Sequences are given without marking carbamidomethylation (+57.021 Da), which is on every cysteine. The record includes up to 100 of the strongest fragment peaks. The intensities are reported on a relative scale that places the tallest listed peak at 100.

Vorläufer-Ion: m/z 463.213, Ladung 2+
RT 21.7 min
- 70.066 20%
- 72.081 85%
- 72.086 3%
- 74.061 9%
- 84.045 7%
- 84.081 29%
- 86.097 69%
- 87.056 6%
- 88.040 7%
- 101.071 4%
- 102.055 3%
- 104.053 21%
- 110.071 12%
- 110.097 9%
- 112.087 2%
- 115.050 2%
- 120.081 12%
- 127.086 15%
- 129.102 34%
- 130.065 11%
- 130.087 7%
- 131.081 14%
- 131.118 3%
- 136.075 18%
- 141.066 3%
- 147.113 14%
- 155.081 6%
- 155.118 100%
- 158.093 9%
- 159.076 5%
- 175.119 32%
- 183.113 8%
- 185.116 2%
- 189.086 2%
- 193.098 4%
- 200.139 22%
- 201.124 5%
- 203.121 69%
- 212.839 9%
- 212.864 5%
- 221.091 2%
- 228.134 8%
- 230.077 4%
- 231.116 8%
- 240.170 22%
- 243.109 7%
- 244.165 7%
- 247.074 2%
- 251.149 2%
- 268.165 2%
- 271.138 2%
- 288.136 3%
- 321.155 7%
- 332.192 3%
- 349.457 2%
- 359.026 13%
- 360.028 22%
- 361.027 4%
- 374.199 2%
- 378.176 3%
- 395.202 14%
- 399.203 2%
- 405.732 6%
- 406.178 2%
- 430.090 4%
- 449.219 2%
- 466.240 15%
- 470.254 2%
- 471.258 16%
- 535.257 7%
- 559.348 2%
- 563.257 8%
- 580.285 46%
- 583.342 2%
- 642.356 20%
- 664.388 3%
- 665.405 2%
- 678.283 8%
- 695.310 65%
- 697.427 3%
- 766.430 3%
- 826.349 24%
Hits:
  VMDNAGYR, confident, 99%
Mods: none
Calculated mass: 924.4124 Da
Matched intensity: 43%
Backbone bonds with an ion: 6 of 7
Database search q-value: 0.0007
Protein match: Class II aldolase/adducin N-terminal domain-containing protein (DPMN_165753, A0A9D4ITJ5)
Species: Dreissena polymorpha
Assignments: {"V immonium": 72.081, "N immonium": 87.056, "D immonium": 88.040, "M immonium": 104.053, "R-NH3 immonium": 112.087, "Y immonium": 136.075, "y1-NH3": 158.093, "y1": 175.119, "GY-CO internal": 193.098, "a2": 203.121, "GY internal": 221.091, "DN internal": 230.077, "b2": 231.116, "NAG internal": 243.109, "MD internal": 247.074, "y2-NH3": 321.155, "y3-NH3": 378.176, "y3": 395.202, "y4-NH3": 449.219, "y4": 466.240, "y5-NH3": 563.257, "y5": 580.285, "y6-NH3": 678.283, "y6": 695.310, "y7": 826.349}

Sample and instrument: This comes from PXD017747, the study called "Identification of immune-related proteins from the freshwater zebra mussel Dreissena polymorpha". Derived from Dreissena polymorpha. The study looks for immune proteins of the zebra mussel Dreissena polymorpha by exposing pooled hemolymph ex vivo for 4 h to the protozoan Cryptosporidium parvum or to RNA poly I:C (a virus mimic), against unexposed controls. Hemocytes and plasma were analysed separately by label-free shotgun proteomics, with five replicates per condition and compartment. Protease used: trypsin. Spectrometer: Q Exactive HF.